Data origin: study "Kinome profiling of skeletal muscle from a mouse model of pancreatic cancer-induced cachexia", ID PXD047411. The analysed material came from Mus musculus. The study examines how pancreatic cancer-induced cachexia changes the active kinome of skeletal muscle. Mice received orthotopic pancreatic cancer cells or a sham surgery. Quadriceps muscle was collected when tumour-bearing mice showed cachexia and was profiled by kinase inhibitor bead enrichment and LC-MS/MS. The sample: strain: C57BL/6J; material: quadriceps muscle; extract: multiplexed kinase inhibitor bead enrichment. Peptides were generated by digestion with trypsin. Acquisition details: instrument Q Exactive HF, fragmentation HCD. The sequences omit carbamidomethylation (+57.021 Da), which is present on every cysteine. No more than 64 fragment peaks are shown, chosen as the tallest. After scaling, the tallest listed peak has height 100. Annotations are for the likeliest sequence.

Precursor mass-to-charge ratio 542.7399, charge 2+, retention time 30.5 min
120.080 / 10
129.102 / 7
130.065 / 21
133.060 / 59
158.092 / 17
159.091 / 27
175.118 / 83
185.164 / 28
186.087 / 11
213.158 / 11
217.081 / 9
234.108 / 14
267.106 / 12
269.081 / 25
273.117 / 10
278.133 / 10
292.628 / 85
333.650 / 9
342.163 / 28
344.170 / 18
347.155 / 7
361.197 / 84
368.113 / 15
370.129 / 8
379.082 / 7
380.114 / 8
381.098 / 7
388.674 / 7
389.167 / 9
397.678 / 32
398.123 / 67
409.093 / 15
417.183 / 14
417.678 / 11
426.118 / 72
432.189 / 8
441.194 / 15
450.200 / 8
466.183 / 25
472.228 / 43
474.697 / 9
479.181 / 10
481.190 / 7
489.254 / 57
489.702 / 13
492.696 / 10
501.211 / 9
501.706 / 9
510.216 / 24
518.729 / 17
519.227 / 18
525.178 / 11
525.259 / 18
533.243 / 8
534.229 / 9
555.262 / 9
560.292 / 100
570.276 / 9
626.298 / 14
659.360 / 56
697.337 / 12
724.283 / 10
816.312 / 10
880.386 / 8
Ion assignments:
y1 175.118
y2 361.197
y3 489.254
y4 560.292
y5 659.360
y7^2+ 450.200
b2 186.087
b3 273.117
b4 426.118
b7 724.283
y2-NH3 344.170
y3-NH3 472.228
y6-H2O^2+ 397.678
y7-H2O^2+ 441.194
b4-NH3 409.093
a2 158.092
a4 398.123
prec-NH3^2+ 534.229
imm. W 159.091
Match: ANSEVAQWR + an aluminium ion in place of three protons (+23.958 Da) (site open) (strong, 90%)